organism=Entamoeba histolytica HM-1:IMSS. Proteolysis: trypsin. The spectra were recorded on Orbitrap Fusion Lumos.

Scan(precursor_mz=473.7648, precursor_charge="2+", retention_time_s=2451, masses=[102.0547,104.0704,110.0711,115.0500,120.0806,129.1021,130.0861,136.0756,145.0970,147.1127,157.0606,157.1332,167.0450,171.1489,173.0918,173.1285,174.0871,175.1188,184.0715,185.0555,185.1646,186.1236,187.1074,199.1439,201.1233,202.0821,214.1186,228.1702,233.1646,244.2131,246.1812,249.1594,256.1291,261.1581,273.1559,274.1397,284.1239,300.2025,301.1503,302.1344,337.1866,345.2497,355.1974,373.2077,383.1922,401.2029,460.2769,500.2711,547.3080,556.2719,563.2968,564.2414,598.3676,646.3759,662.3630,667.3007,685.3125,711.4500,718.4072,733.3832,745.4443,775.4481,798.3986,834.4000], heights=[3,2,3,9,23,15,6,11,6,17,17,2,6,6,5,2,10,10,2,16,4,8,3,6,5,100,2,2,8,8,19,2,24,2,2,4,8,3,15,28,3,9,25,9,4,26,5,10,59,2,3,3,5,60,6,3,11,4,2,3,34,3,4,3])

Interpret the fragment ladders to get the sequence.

The precursor m/z of 473.7648 at charge 2+ translates to a neutral mass of 945.515 Da.

Stepping through the y ions from the C-terminus, beginning from water plus a proton (19.018):
y1 147.1127: +128.0949 = K
y2 246.1812: +99.0685 = V
y3 345.2497: +99.0685 = V
y4 460.2769: +115.0272 = D
y5 547.3080: +87.0311 = S
y6 646.3759: +99.0679 = V
y7 745.4443: +99.0684 = V
Mass difference, last y ion to MH+: 201.08 = perhaps N + S (order unknown)

We read the b series from the N-terminus, starting from a proton (1.007):
b2 202.0821: +201.0748 = perhaps N + S (order unknown)
b3 301.1503: +99.0682 = V

Together the steps give <gap 201.0748>VVSDVVK, with each open stretch written as its mass.

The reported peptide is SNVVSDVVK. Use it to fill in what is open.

SN accounts for the 201.0748 gap (calc. 201.075).
Calculated mass 945.513 Da; observed 945.515 Da.

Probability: 0.99
Assigned peaks:
m/z 129.1021: y1-H2O
m/z 130.0861: y1-NH3
m/z 147.1127: y1
m/z 171.1489: int VV-CO
m/z 174.0871: a2
m/z 184.0715: b2-H2O
m/z 185.0555: b2-NH3
m/z 186.1236: int NV-CO
m/z 187.1074: int VS
m/z 199.1439: int VV
m/z 202.0821: b2
m/z 214.1186: int NV
m/z 228.1702: y2-H2O
m/z 246.1812: y2
m/z 273.1559: a3
m/z 284.1239: b3-NH3
m/z 301.1503: b3
m/z 302.1344: int VSD
m/z 345.2497: y3
m/z 383.1922: b4-NH3
m/z 401.2029: int VVSD
m/z 460.2769: y4
m/z 547.3080: y5
m/z 646.3759: y6
m/z 745.4443: y7